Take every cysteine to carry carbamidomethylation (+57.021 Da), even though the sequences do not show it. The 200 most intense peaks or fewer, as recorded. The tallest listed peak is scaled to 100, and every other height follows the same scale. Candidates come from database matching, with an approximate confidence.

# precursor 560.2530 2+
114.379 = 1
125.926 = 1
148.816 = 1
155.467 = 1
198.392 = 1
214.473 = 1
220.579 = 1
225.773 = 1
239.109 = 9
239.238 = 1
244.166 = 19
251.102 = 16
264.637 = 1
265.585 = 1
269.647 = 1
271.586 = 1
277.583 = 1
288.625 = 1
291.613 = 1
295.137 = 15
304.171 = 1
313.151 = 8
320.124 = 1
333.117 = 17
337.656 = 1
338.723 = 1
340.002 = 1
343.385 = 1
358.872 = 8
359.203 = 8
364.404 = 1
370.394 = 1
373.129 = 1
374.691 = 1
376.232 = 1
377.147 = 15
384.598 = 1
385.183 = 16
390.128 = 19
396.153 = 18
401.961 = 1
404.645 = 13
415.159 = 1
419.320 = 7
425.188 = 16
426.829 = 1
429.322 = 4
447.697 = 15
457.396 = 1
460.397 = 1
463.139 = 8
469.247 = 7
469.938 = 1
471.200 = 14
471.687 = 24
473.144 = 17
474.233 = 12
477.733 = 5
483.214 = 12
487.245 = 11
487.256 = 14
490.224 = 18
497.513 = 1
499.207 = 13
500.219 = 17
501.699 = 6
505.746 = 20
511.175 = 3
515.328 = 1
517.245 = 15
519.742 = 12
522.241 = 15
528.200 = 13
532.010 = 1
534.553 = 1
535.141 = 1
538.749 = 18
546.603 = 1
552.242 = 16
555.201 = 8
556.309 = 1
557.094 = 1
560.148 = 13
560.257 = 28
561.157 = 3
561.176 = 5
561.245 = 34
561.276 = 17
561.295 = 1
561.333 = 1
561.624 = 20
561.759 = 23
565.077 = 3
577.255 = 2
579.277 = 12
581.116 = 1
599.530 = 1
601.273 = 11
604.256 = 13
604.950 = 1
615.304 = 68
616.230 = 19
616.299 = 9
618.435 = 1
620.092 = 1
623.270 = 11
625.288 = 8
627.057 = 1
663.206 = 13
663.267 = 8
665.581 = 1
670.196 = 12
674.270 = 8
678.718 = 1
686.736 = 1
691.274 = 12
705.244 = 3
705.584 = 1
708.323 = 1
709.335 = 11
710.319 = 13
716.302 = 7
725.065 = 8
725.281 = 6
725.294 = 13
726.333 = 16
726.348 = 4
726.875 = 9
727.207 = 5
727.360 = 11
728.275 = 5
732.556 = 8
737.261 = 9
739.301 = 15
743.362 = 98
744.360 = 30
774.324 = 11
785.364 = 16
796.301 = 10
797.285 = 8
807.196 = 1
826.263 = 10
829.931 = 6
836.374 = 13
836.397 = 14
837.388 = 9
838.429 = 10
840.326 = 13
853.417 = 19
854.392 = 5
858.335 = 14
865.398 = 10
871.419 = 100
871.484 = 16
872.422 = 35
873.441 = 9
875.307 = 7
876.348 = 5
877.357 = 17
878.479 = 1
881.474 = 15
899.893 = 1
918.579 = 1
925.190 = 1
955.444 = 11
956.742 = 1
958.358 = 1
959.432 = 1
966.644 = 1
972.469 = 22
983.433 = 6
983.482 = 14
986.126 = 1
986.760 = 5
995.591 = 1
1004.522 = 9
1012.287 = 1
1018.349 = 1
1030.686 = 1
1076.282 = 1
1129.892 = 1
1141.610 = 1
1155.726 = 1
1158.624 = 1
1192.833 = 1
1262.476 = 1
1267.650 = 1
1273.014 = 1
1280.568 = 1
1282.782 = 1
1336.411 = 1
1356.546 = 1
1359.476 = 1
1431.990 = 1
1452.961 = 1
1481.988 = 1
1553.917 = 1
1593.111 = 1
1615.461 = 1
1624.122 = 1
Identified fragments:
  244.166 y2 +PK
  487.256 y4 +EN
  615.304 y5 +Q
  743.362 y6 +Q
  871.419 y7 +Q
  972.469 y8 +T
  377.147 b3 +M(ox)TQ
  876.348 b7
  469.247 y4-H2O
  726.348 y6-NH3
  853.417 y7-H2O
  854.392 y7-NH3
  955.444 y8-NH3
  477.733 y8-H2O 2+
  313.151 b3-CH4SO
  616.230 b5-NH3
  858.335 b7-H2O
  560.257 parent 2+
  385.183 QQQ internal
  744.360 y6 isotope
  872.422 y7 isotope
Sequence: M(ox)TQQQENPK, 99%
Molecular formula: C44H74N14O18S
Monoisotopic mass: 1118.5026 Da
Error: -10.0 ppm
Explained intensity: 32%
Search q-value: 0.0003
Protein: Protein flightless-1 homolog (FLII, Q13045)
Residues: 1021-1029
Organism: Homo sapiens
Order taken from the database: E6-N7, P8-K9

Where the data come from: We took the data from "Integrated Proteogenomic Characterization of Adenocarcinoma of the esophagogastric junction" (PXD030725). The specimen is from Homo sapiens. The peptides come from proteins digested with trypsin. Mass spectrometer: autoflex.